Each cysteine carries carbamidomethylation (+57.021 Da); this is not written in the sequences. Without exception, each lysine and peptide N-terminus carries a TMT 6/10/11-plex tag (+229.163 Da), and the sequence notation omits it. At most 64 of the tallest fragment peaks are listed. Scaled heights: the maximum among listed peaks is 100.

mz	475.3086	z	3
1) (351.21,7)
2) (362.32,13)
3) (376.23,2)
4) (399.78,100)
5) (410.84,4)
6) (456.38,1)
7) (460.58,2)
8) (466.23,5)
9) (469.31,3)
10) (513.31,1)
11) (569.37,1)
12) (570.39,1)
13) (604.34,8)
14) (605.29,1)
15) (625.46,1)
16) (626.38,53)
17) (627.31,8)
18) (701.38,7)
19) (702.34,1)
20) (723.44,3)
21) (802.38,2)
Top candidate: GLLLPPPMK
Estimated probability: 0.99
Mods: only the fixed ones
Molecular formula: C62[13C]8H120N12[15N]2O14S
Calculated monoisotopic mass: 1422.9038 Da
Backbone bonds with an ion: 3 of 8
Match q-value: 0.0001
Taxon: Homo sapiens
Neutral mass: 1422.904 Da
Residues whose order the peaks leave open: G1-L4, P7-K9
Fragment matches:
y4++: 351.21
b5++: 362.32
y5++: 399.78
b6++: 410.84
p-H2O+++: 469.31
y3: 604.34
y3 13C: 605.29
b4: 626.38
b4 13C: 627.31
y4: 701.38
y4 13C: 702.34
b5: 723.44

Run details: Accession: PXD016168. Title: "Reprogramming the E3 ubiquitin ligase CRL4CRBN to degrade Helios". Sample: Homo sapiens. Sample details: run type: fraction series; strain: Jurkat; material: cells; health: T-cell acute lymphoblastic leukemia cell line; time: 4 hours; tmt channels: vehicle (DMSO) x3, ALV1 1 µM, ALV2 1 µM; fraction: 6. The protease used was trypsin. Instrument: Orbitrap Fusion Lumos, CID. Low-resolution MS/MS; allow 0.5 m/z on fragment masses.